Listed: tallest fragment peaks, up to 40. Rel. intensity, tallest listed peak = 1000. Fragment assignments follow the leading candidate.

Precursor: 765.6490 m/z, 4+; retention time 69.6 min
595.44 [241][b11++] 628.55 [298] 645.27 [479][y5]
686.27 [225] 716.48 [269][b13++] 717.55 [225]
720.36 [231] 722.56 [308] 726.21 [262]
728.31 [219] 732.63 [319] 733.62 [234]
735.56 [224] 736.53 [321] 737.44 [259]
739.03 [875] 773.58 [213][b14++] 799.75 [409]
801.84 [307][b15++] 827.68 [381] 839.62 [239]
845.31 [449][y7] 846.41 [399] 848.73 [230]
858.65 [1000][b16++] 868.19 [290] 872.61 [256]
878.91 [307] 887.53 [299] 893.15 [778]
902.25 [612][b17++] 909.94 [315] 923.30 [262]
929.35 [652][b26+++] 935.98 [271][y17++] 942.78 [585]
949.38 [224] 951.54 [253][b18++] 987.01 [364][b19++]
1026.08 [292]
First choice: (pyro)-QGTLHVGDEIREINGISVANQTVEQLQK, probability 0.90
Molecular formula: C130H215N39O46 | Calculated mass: 3058.5683 Da | Precursor error: -0.5 ppm | Bond coverage: 11 of 27 | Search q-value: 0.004 | Precursor neutral mass: 3058.567 Da

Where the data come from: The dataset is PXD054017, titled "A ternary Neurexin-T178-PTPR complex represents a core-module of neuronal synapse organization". Species listed for the study: Mus musculus and Rattus norvegicus. Conditions of this sample: material: brain membrane fraction; treatment: affinity purification with anti-NRX3; method: Orbitrap Elite, CID top10. The digest was prepared with trypsin. Fragments were measured at unit resolution, so match them within 0.5 m/z.